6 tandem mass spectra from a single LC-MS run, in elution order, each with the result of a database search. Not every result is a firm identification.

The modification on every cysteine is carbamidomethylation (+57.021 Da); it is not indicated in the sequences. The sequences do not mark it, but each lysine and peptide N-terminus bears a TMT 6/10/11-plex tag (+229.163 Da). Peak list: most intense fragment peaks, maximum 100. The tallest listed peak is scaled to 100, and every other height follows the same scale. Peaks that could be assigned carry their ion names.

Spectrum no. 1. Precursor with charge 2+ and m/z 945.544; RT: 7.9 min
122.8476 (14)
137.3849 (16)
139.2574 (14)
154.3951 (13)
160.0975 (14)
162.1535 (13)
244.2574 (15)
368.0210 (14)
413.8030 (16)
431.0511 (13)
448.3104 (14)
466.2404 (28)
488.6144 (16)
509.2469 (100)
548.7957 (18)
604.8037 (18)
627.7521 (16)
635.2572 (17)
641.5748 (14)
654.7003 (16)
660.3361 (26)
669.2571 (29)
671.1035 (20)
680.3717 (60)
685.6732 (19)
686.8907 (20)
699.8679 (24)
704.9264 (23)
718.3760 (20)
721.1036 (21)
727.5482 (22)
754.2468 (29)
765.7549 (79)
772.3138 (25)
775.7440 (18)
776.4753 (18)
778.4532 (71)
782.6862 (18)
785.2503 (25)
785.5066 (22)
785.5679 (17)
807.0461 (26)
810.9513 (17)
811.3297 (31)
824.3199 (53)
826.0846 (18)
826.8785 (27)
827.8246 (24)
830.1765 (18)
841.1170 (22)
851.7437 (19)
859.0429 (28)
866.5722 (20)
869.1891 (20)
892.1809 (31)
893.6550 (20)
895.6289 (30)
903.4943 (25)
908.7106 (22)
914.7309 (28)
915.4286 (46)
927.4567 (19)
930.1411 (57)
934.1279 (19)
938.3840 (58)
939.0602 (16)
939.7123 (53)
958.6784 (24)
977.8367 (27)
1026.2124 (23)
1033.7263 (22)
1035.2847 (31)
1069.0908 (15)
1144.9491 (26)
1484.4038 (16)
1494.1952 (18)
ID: no reliable match

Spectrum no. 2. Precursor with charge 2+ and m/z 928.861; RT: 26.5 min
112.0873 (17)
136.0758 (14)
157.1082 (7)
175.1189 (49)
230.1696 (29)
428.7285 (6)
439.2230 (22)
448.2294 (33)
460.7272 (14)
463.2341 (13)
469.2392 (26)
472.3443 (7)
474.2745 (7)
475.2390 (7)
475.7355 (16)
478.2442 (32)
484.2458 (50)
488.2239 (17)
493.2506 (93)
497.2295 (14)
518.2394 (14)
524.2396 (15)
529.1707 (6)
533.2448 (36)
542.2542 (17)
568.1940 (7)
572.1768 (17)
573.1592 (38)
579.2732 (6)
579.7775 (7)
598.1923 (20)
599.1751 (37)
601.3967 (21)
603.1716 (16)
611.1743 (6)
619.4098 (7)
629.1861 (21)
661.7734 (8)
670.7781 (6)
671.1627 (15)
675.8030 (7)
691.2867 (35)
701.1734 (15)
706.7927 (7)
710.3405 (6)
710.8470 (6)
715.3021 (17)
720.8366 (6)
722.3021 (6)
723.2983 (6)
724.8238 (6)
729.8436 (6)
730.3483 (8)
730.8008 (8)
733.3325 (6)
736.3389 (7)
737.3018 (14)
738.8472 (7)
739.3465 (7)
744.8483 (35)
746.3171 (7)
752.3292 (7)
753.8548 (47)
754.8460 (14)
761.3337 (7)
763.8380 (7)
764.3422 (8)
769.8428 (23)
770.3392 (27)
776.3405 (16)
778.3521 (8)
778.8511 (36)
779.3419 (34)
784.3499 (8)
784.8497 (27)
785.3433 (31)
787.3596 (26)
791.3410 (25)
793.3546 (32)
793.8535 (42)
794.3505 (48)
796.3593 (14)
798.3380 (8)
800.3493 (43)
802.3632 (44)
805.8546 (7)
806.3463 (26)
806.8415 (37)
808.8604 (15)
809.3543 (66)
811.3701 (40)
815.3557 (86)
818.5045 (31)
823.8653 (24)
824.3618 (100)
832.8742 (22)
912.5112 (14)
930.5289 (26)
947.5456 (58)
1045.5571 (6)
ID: none found

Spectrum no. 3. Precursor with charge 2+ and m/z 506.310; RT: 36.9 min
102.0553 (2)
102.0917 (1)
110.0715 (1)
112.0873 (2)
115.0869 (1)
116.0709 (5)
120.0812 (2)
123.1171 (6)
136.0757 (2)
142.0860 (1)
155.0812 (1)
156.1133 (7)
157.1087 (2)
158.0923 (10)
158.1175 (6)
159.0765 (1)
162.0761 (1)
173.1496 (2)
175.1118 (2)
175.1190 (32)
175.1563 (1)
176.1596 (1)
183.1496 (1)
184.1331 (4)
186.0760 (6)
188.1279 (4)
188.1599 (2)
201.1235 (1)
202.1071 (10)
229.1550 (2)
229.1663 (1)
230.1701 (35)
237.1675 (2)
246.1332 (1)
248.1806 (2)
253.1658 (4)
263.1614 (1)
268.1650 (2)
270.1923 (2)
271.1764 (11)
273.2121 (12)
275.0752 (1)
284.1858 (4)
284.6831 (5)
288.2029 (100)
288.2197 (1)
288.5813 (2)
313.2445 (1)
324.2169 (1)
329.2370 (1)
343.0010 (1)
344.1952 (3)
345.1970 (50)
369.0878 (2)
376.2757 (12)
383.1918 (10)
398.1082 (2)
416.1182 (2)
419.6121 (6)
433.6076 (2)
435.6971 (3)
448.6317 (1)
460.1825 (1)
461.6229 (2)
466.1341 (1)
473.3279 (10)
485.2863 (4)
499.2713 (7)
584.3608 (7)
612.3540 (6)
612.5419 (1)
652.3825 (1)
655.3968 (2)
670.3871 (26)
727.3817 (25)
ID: unidentified

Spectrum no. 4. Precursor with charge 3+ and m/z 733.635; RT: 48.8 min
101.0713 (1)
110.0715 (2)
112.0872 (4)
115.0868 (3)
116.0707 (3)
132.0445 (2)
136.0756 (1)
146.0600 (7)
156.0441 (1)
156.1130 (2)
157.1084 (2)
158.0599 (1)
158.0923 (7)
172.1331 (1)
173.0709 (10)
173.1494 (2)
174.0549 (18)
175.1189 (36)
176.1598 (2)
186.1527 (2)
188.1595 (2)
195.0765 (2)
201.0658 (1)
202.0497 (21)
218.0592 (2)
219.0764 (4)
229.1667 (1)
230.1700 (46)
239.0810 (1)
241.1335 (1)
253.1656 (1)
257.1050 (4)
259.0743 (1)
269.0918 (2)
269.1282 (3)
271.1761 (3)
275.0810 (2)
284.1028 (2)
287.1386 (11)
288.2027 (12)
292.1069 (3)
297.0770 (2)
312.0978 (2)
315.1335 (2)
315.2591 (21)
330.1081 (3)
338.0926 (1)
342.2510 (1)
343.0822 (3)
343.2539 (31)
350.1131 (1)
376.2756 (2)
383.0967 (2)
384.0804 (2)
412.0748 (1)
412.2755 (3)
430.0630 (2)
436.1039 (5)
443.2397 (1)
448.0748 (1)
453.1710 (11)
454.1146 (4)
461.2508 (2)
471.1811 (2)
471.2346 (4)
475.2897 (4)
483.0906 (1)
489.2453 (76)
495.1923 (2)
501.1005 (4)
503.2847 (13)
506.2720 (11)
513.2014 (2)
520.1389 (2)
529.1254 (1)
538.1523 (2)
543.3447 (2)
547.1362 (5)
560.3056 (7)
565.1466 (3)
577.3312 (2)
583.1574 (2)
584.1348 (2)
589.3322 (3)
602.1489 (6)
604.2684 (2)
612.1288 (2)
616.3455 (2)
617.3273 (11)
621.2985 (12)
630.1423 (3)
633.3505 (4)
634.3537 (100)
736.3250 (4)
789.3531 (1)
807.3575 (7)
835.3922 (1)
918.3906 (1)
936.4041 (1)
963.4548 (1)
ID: not identified

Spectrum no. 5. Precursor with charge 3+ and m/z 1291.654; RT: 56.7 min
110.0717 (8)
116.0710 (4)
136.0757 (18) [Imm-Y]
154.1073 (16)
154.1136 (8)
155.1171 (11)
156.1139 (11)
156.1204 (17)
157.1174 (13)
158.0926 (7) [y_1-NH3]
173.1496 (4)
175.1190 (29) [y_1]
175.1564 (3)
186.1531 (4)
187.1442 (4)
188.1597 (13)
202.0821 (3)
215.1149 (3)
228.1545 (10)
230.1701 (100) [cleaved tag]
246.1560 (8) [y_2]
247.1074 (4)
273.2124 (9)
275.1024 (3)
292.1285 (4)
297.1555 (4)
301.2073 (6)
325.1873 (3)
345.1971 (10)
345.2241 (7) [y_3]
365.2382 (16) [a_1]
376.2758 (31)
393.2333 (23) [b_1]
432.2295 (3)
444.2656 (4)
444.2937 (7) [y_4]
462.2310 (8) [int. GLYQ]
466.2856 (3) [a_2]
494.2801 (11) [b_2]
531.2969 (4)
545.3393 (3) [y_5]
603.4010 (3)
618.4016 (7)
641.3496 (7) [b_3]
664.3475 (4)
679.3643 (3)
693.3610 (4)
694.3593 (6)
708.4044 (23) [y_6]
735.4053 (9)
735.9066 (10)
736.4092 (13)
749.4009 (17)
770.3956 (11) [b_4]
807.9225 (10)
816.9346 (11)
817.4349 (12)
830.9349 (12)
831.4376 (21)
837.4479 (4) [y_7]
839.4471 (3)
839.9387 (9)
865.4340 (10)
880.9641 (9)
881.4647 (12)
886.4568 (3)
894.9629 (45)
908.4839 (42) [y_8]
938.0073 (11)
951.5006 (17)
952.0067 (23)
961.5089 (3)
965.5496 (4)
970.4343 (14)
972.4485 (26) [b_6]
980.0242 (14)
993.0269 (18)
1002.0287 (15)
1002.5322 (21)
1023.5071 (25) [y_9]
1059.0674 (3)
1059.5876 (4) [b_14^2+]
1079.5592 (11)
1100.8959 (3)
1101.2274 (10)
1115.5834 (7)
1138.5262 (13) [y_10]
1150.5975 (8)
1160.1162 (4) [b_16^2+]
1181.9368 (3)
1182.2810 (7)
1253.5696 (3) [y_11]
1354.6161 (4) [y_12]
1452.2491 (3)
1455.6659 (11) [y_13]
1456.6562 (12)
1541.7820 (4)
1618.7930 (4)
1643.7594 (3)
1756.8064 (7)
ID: YTFESDKGLYQLTINSVTTDDDAEYTVVAR
Confidence: 99%

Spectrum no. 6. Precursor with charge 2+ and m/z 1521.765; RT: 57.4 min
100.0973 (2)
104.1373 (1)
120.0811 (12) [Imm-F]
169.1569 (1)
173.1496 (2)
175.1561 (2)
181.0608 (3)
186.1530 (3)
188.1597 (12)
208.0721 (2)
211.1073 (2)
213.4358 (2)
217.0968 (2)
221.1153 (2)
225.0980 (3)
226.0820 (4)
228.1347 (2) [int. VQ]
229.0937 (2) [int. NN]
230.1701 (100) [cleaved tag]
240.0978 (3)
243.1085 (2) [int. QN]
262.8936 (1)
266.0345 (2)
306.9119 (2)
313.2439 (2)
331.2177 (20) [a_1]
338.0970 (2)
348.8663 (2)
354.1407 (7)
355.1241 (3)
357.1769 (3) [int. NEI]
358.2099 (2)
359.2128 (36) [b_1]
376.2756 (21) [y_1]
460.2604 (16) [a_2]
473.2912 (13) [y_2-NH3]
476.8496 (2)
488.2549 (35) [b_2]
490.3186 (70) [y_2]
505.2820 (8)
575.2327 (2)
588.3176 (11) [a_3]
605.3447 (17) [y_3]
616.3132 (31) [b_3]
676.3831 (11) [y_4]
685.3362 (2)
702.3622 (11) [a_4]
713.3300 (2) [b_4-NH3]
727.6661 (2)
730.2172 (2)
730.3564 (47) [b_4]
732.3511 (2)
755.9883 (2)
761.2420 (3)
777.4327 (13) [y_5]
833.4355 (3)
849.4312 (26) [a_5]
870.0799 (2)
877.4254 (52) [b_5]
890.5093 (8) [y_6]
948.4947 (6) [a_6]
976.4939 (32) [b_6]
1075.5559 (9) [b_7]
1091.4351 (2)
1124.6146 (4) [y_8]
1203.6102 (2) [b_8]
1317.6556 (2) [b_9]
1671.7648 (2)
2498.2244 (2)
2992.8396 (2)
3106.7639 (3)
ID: EEQNFVVQNEINNMSFLTADNK
Confidence: 99%

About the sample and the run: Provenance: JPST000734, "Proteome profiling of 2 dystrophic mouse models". Sample species: Mus musculus. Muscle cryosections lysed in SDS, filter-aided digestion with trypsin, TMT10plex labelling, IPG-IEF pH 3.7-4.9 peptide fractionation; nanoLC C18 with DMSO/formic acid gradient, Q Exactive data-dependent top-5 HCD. The sample: strain: C57BL/6 background; material: tibialis anterior muscle; health: mixed: healthy and Duchenne muscular dystrophy models; time: 16 weeks of age; multiplexed genotypes: wild type, mdx, mdx52 (3 mice each); fraction: IEF fraction 15. Protein cleavage by trypsin. MS/MS on Q Exactive, fragmentation by HCD.